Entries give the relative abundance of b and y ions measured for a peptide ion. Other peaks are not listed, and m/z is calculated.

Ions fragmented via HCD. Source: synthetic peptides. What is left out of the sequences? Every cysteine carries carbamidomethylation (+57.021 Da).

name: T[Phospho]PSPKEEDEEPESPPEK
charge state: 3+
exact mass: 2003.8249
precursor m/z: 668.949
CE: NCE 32
MZ	I(rel)	assignment
147.113	0.090	y1
276.155	0.010	y2
279.074	0.040	b2
373.208	0.100	y3
392.198	0.840	y7^2
470.261	0.400	y4
557.293	0.340	y5
686.336	0.150	y6
771.844	0.010	y13^2
783.388	1.000	y7
820.370	0.050	y14^2
863.886	0.040	y15^2
912.431	0.090	y8
1041.474	0.060	y9
1093.409	0.050	b9
1222.451	0.050	b10

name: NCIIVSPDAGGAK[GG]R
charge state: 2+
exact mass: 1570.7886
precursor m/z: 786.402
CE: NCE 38
MZ	I(rel)	assignment
175.119	0.160	y1
275.081	1.000	b2
388.165	0.770	b3
417.257	0.030	y2
443.230	0.030	y8^2
488.294	0.020	y3
501.249	0.110	b4
545.315	0.030	y4
602.337	0.080	y5
673.374	0.760	y6
788.401	0.100	y7
885.454	0.560	y8
972.486	0.780	y9
1071.554	0.670	y10
1184.638	0.490	y11
1297.722	0.130	y12

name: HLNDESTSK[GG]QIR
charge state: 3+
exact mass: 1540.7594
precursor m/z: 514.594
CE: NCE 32
MZ	I(rel)	assignment
175.119	0.470	y1
251.150	0.530	b2
288.203	0.280	y2
305.135	0.040	b5^2
329.703	0.130	y4^2
365.193	0.160	b3
373.219	0.190	y5^2
416.262	0.680	y3
423.743	0.120	y6^2
467.259	0.060	y7^2
480.220	0.930	b4
589.294	0.340	y9^2
609.263	0.750	b5
646.315	0.080	y10^2
658.399	0.560	y4
696.295	0.300	b6
745.432	1.000	y5
797.342	0.120	b7
846.479	0.350	y6
884.374	0.070	b8
933.511	0.250	y7
1177.581	0.090	y9